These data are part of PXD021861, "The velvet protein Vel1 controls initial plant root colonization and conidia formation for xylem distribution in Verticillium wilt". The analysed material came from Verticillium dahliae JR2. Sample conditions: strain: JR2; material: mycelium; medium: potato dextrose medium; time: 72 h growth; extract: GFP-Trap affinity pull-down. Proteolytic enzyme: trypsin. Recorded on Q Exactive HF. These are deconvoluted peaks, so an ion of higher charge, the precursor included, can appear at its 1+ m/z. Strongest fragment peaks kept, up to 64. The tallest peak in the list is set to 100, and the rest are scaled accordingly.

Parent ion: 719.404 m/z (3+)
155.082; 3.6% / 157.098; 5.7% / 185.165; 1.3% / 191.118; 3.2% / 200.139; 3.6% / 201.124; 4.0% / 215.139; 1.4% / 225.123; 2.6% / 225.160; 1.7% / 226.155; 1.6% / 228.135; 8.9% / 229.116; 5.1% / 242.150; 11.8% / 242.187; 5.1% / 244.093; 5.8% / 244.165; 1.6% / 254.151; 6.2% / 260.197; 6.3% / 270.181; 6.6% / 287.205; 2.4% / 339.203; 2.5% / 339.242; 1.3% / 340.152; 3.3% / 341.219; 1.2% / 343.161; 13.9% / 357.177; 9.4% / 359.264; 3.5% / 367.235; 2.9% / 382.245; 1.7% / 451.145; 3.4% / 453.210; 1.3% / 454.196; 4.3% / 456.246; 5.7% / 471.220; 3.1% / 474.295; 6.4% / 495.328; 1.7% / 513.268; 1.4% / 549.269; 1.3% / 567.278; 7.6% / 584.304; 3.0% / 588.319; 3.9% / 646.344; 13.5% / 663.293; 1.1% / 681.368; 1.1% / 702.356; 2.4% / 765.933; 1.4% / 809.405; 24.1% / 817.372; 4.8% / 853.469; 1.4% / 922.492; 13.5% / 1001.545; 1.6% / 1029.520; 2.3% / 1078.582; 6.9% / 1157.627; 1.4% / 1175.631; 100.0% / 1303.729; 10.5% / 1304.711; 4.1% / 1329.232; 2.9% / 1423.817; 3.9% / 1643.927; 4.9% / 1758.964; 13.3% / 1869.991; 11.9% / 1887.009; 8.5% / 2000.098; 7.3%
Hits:
* GVLQDLNLKPGVIYGDDVLK [0.99]
Mods: none
Chemical formula: C98H162N24O30
Calculated monoisotopic mass: 2155.1889 Da
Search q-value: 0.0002
Source protein: Fructose-bisphosphate aldolase (BJF96_g46, A0A2J8D910)
Organism: Verticillium dahliae
Neutral mass: 2155.190 Da
Marked peaks:
* 155.082 = int(PG)
* 157.098 = b2
* 200.139 = int(LN-28)
* 201.124 = int(DL-28)
* 226.155 = int(KP)
* 228.135 = int(LN)
* 229.116 = int(DL)
* 242.150 = int(LQ)
* 242.187 = a3
* 244.093 = int(QD)
* 254.151 = int(PGV)
* 260.197 = y2
* 270.181 = b3
* 339.242 = int(LKP)
* 341.219 = int(VLQ)
* 343.161 = int(DLN)
* 357.177 = int(LQD)
* 359.264 = y3
* 367.235 = int(PGVI)
* 382.245 = int(KPGV)
* 451.145 = int(YGDD)
* 456.246 = int(VLQD)
* 471.220 = int(QDLN)
* 474.295 = y4
* 513.268 = b5
* 588.319 = y11^2+
* 646.344 = y6
* 765.933 = y14^2+
* 809.405 = y7
* 853.469 = b8
* 922.492 = y8
* 1078.582 = y10
* 1157.627 = y11-18
* 1175.631 = y11
* 1303.729 = y12
* 1643.927 = y15
* 1758.964 = y16
* 1869.991 = y17-17
* 1887.009 = y17
* 2000.098 = y18